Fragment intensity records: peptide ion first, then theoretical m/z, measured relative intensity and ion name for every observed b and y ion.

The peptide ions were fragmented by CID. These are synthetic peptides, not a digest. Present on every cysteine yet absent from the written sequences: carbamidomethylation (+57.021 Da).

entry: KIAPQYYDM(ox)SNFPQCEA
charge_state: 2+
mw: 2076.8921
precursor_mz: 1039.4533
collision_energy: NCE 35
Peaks
313.223 : 37 <b3>;
379.128 : 82 <y3>;
410.276 : 2 <b4>;
490.248 : 8 <b8++>;
507.187 : 10 <y4>;
538.335 : 36 <b5>;
604.240 : 760 <y5>;
607.282 : 1 <b10++>;
701.398 : 94 <b6>;
737.837 : 8 <b12++>;
751.308 : 213 <y6>;
786.364 : 7 <b13++>;
850.393 : 36 <b14++>;
864.461 : 197 <b7>;
865.351 : 83 <y7>;
930.408 : 153 <b15++>;
952.383 : 63 <y8>;
979.488 : 140 <b8>;
994.930 : 365 <b16++>;
1099.418 : 84 <y9>;
1126.524 : 92 <b9>;
1213.556 : 58 <b10>;
1214.445 : 128 <y10>;
1327.599 : 190 <b11>;
1377.509 : 87 <y11>;
1474.667 : 1000 <b12>;
1540.572 : 56 <y12>;
1571.720 : 24 <b13>;
1668.630 : 3 <y13>;
1699.778 : 88 <b14>;
1765.683 : 226 <y14>;
1836.720 : 57 <y15>;
1859.809 : 2 <b15>;
1949.804 : 1 <y16>
//

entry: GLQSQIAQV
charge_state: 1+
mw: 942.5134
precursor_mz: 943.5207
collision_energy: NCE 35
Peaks
299.171 : 20 <b3>;
317.182 : 3 <y3>;
386.203 : 31 <b4>;
430.266 : 18 <y4>;
514.262 : 117 <b5>;
558.325 : 32 <y5>;
627.346 : 616 <b6>;
645.357 : 71 <y6>;
698.383 : 591 <b7>;
773.415 : 68 <y7>;
826.442 : 1000 <b8>;
886.499 : 3 <y8>
//

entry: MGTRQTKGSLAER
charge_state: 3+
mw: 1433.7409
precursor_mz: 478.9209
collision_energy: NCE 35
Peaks
175.119 : 167 <y1>;
188.103 : 1 <y3++>;
189.069 : 25 <b2>;
223.613 : 2 <b4++>;
244.645 : 16 <y4++>;
288.161 : 5 <y5++>;
290.117 : 13 <b3>;
304.162 : 27 <y2>;
316.672 : 6 <y6++>;
338.166 : 4 <b6++>;
375.199 : 175 <y3>;
380.719 : 65 <y7++>;
402.213 : 264 <b7++>;
430.724 : 195 <b8++>;
446.218 : 51 <b4>;
474.240 : 8 <b9++>;
488.283 : 122 <y4>;
495.272 : 12 <y9++>;
530.782 : 48 <b10++>;
566.301 : 30 <b11++>;
573.323 : 20 <y10++>;
574.277 : 79 <b5>;
575.315 : 189 <y5>;
623.847 : 95 <y11++>;
630.822 : 290 <b12++>;
632.336 : 1000 <y6>;
652.357 : 517 <y12++>;
675.324 : 229 <b6>;
760.431 : 35 <y7>;
803.419 : 66 <b7>;
860.441 : 8 <b8>;
861.479 : 6 <y8>;
947.473 : 3 <b9>;
989.537 : 2 <y9>;
1060.557 : 1 <b10>;
1131.594 : 1 <b11>
//

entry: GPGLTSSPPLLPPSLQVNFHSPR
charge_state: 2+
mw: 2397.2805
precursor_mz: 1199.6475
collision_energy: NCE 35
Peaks
359.204 : 6 <y3>;
426.235 : 4 <b5>;
496.263 : 11 <y4>;
513.267 : 5 <b6>;
600.299 : 5 <b7>;
641.339 : 1 <y11++>;
643.331 : 6 <y5>;
689.865 : 30 <y12++>;
697.352 : 1 <b8>;
746.407 : 3 <y13++>;
757.374 : 17 <y6>;
794.404 : 1 <b9>;
802.949 : 2 <y14++>;
851.475 : 1 <y15++>;
856.442 : 11 <y7>;
900.002 : 183 <y16++>;
907.488 : 22 <b10>;
943.518 : 12 <y17++>;
984.501 : 85 <y8>;
987.034 : 7 <y18++>;
1020.549 : 224 <b20++>;
1020.572 : 224 <b11>;
1037.558 : 13 <y19++>;
1094.100 : 10 <y20++>;
1097.585 : 9 <y9>;
1117.625 : 9 <b12>;
1122.610 : 36 <y21++>;
1171.137 : 8 <y22++>;
1184.617 : 19 <y10>;
1214.678 : 1 <b13>;
1281.670 : 30 <y11>;
1301.710 : 4 <b14>;
1378.723 : 1000 <y12>;
1414.794 : 7 <b15>;
1491.807 : 84 <y13>;
1542.853 : 8 <b16>;
1604.891 : 10 <y14>;
1641.921 : 19 <b17>;
1701.943 : 42 <y15>;
1755.964 : 4 <b18>;
1798.996 : 219 <y16>;
1886.028 : 25 <y17>;
1903.032 : 9 <b19>;
1973.060 : 16 <y18>
//

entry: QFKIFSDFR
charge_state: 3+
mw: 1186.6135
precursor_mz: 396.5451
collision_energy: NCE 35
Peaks
161.597 : 4 <y2++>;
175.119 : 27 <y1>;
219.111 : 30 <y3++>;
259.160 : 12 <b4++>;
262.627 : 161 <y4++>;
276.134 : 15 <b2>;
322.187 : 1000 <y2>;
332.694 : 44 <b5++>;
336.161 : 176 <y5++>;
376.211 : 19 <b6++>;
404.229 : 7 <b3>;
433.724 : 102 <b7++>;
437.214 : 237 <y3>;
456.751 : 102 <y7++>;
507.258 : 24 <b8++>;
517.313 : 13 <b4>;
524.246 : 550 <y4>;
530.285 : 44 <y8++>;
664.382 : 8 <b5>;
671.315 : 69 <y5>;
751.414 : 5 <b6>;
784.399 : 8 <y6>;
912.494 : 1 <y7>
//